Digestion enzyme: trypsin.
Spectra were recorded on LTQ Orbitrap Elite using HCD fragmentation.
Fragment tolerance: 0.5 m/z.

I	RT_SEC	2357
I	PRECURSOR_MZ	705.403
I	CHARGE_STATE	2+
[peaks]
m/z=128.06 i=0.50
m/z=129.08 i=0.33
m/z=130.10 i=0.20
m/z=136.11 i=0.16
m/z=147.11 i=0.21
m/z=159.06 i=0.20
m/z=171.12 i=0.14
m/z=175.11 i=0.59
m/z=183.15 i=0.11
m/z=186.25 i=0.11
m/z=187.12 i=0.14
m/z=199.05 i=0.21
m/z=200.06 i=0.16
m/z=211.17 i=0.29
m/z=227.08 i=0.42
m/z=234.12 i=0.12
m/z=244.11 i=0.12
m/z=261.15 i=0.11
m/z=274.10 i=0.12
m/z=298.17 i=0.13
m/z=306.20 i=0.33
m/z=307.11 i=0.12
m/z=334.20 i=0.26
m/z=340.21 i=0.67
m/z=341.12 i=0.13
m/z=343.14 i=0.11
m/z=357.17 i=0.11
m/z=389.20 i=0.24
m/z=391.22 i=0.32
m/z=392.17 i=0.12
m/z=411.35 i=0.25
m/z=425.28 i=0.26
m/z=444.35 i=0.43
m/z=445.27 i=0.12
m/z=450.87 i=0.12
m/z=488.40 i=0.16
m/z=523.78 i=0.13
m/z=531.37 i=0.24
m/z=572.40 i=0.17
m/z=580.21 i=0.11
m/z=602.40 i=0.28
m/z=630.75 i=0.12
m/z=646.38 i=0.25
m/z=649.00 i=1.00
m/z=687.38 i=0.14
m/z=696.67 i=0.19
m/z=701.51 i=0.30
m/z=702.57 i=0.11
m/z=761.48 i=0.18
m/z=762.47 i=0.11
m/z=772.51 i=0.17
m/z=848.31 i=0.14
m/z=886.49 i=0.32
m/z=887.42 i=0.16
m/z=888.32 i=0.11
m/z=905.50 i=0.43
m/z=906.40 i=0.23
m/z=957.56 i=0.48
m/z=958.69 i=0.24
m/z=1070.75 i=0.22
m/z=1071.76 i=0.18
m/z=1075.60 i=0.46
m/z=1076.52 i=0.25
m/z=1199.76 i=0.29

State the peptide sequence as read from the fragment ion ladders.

The precursor appears at m/z 705.403 with charge 2+; its neutral mass is 1408.791 Da.

y-ion series, C-terminus onward, starting at 19.018 (water plus a proton):
y1 147.11: +128.09 = K/Q
y2 234.12: +87.01 = S
y4 444.35: +210.23 = a mass that would fit L/I + P
y5 531.37: +87.02 = S
y6 602.40: +71.03 = A
y7 701.51: +99.11 = V
y8 772.51: +71.00 = A
y9 886.49: +113.98 = N
y10 957.56: +71.07 = A
y11 1070.75: +113.19 = L/I
y12 1199.76: +129.01 = E
The whole peptide (MH+) lies 210.04 above the last y ion, matching a mass that would fit L/I + P

b series (read from the N-terminus; start 1.007, a proton):
b2 211.17: +210.16 = a mass that would fit L/I + P
b3 340.21: +129.04 = E

Putting the steps together: [210.16 Da]ELANAVAS[210.23 Da]S(K/Q). This is not a full sequence. Mass does not tell L from I, so L stands for either.

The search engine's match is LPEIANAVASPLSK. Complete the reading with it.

LP accounts for the 210.16 gap (calc. 210.137).
PL accounts for the 210.23 gap (calc. 210.137).
Peptide mass: 1408.793 Da (calculated).

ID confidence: 99%
Assignments: 147.11 [y1+]; 183.15 [a2+]; 211.17 [b2+]; 234.12 [y2+]; 340.21 [b3+]; 425.28 [a4+]; 444.35 [y4+]; 445.27 [y4+ 13C]; 531.37 [y5+]; 602.40 [y6+]; 649.00 [y13++]; 696.67 [prec-H2O++]; 701.51 [y7+]; 702.57 [y7+ 13C]; 772.51 [y8+]; 886.49 [y9+]; 887.42 [y9+ 13C]; 957.56 [y10+]; 958.69 [y10+ 13C]; 1070.75 [y11+]; 1071.76 [y11+ 13C]; 1199.76 [y12+]